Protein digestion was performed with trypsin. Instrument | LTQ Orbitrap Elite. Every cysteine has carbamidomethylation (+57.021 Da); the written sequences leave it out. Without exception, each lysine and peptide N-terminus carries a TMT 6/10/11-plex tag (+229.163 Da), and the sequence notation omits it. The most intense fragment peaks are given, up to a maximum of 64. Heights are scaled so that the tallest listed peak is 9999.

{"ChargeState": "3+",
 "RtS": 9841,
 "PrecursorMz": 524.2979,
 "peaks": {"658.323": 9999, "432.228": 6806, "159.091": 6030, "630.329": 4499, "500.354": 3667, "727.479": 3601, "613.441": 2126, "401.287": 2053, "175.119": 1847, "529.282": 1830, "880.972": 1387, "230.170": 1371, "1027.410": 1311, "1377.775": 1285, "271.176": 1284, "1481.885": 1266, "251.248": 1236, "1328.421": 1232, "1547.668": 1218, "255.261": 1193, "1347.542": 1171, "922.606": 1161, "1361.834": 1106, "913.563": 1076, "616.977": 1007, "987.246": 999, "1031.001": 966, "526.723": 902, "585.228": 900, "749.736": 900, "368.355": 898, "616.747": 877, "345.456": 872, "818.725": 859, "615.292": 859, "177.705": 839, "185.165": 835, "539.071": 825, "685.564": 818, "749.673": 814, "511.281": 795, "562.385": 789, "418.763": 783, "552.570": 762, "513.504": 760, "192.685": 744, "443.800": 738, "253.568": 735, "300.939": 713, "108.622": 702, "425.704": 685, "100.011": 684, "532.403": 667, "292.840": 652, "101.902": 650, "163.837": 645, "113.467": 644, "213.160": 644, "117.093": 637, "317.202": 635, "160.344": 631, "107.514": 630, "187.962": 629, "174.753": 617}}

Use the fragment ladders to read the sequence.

The precursor sits at m/z 524.2979 with charge 3+, so the neutral mass is 1569.872 Da.

y series (read from the C-terminus; start 19.018, water plus a proton):
y1 175.119: +156.101 = R
y3 401.287: +226.168 = possibly L/I + L/I
y4 500.354: +99.067 = V
y5 613.441: +113.087 = L/I
y6 727.479: +114.038 = N
y7 913.563: +186.084 = W
From the end of the y ladder to the whole peptide (MH+): 657.32 = a gap, not read here

b ions: N-terminus first, starting mass one proton (1.007):
b1 317.202: +316.195 = S with the terminal +229.16
b2 432.228: +115.026 = D
b3 529.282: +97.054 = P
b4 658.323: +129.041 = E

From these steps alone: SDPEWNLV<gap 226.168>R. I and L are not distinguished.

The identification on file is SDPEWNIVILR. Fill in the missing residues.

- IL: calculated 226.168, observed 226.168
The whole peptide comes to 1569.872 Da, against 1569.872 measured.

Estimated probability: 99%
Matched peaks: 159.091 = immonium W, 175.119 = y1, 185.165 = IV-CO internal, 213.160 = IV internal, 230.170 = intact tag, 271.176 = y2-NH3, 317.202 = b1, 401.287 = y3, 432.228 = b2, 500.354 = y4, 529.282 = b3, 613.441 = y5, 630.329 = a4, 658.323 = b4, 727.479 = y6, 913.563 = y7